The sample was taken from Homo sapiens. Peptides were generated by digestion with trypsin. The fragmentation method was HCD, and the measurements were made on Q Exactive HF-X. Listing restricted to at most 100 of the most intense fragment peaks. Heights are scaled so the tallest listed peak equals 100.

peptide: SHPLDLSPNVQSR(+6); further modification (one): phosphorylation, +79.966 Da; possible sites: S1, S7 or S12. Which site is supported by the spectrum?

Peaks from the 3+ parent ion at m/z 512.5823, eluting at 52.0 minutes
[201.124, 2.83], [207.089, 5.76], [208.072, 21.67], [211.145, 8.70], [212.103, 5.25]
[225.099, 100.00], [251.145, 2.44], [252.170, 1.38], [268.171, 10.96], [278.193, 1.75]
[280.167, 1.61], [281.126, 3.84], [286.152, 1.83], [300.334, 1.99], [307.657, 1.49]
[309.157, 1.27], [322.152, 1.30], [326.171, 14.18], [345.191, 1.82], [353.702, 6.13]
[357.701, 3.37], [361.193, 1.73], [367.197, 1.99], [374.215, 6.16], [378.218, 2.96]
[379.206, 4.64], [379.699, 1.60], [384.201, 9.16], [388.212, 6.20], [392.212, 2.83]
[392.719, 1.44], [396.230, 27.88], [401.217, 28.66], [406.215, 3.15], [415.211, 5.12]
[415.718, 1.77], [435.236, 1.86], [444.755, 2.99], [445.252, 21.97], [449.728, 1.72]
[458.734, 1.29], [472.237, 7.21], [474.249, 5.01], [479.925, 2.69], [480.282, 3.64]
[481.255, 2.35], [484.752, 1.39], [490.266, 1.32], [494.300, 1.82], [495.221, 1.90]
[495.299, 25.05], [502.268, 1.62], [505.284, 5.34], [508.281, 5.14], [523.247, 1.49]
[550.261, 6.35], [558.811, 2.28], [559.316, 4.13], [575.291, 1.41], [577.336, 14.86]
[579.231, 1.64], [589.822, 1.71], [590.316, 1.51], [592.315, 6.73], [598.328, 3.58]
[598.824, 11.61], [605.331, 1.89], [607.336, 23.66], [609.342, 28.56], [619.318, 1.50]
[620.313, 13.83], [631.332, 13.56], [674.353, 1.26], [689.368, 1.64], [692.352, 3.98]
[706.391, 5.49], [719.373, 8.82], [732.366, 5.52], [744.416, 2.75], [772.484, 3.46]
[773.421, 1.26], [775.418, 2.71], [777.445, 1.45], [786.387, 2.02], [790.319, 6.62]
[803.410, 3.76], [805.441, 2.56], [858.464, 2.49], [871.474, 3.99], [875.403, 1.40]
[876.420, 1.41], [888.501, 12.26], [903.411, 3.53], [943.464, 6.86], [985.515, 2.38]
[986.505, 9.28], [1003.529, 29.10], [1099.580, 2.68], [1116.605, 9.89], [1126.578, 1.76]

S7, not S12, is consistent with y3 at 396.230, y4 at 495.299 and y5 at 609.342. Placement on S7 fits b2 at 225.099, b4 at 435.236 and b5 at 550.261; placement on S1 does not. The peptide is SHPLDLS(ph)PNVQSR(+6), with the modification on S7.

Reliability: high
Explained peaks:
* 268.171 = y2
* 396.230 = y3
* 495.299 = y4
* 609.342 = y5
* 706.391 = y6
* 353.702 = y6++
* 225.099 = b2
* 322.152 = b3
* 435.236 = b4
* 550.261 = b5
* 251.145 = y2-NH3
* 378.218 = y3-H2O
* 379.206 = y3-NH3
* 592.315 = y5-NH3
* 689.368 = y6-NH3
* 345.191 = y6-NH3++
* 775.418 = y7-H3PO4
* 388.212 = y7-H3PO4++
* 888.501 = y8-H3PO4
* 444.755 = y8-H3PO4++
* 1003.529 = y9-H3PO4
* 502.268 = y9-H3PO4++
* 1116.605 = y10-H3PO4
* 558.811 = y10-H3PO4++
* 607.336 = y11-H3PO4++
* 207.089 = b2-H2O
* 732.366 = b7-H3PO4
* 415.211 = b8-H3PO4++
* 943.464 = b9-H3PO4
* 472.237 = b9-H3PO4++
* 479.925 = parent-H3PO4+++
* 211.145 = int(PL)
* 212.103 = int(PN)
* 326.171 = int(PLD)